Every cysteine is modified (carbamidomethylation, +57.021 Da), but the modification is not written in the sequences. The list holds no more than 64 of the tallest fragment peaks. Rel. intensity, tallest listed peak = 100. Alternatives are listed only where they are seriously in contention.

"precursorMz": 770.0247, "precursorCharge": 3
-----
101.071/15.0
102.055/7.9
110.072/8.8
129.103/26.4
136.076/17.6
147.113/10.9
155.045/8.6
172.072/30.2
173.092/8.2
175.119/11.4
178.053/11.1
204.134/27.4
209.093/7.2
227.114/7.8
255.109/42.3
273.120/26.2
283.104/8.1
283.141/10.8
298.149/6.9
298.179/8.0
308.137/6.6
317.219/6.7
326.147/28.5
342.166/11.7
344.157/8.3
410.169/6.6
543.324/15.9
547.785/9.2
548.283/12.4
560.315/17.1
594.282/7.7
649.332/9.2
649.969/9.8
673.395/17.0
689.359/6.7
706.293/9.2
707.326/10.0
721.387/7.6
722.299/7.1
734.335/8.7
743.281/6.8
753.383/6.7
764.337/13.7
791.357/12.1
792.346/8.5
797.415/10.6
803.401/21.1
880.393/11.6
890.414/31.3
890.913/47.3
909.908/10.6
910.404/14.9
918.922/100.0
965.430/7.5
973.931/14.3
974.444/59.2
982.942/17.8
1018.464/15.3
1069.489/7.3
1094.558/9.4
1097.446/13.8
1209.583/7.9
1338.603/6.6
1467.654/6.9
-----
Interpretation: GNTAQGPTNEEDYKNEGQLSR
Certainty: secure, 99%
Other candidates: none
Molecular formula: C93H146N30O39
Error: +6.9 ppm
Backbone bonds with an ion: 13 of 20
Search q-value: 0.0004
Protein match: Zinc finger protein 391 (ZNF391, Q9UJN7)
Observed mass: 2307.052 Da
Interpreted peaks: y1 = 175.119, y5 = 560.315, y6 = 689.359, y7 = 803.401, y9 = 1094.558, y9^2+ = 547.785, y10 = 1209.583, y12 = 1467.654, y12^2+ = 734.335, y13^2+ = 791.357, y15^2+ = 890.414, y16^2+ = 918.922, y17^2+ = 982.942, y18^2+ = 1018.464, b2 = 172.072, b3 = 273.120, b4 = 344.157, y16-H2O^2+ = 909.908, y16-NH3^2+ = 910.404, y17-H2O^2+ = 973.931, y17-NH3^2+ = 974.444, b2-NH3 = 155.045, b3-H2O = 255.109, b4-H2O = 326.147, p-NH3^3+ = 764.337, int(TA) = 173.092, int(QGP) = 283.141, immonium Q = 101.071, immonium E = 102.055, immonium Y = 136.076, y9^2+ 13C = 548.283, y15^2+ 13C = 890.913

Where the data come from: The sample originates from Homo sapiens. Recorded for this sample: strain: SK-MEL-103; material: cells; treatment: bait: empty vector (FLAG-S); extract: tandem affinity purification (anti-FLAG then S-protein). Proteins were cut into peptides with trypsin. Recorded with HCD fragmentation (instrument: Q Exactive).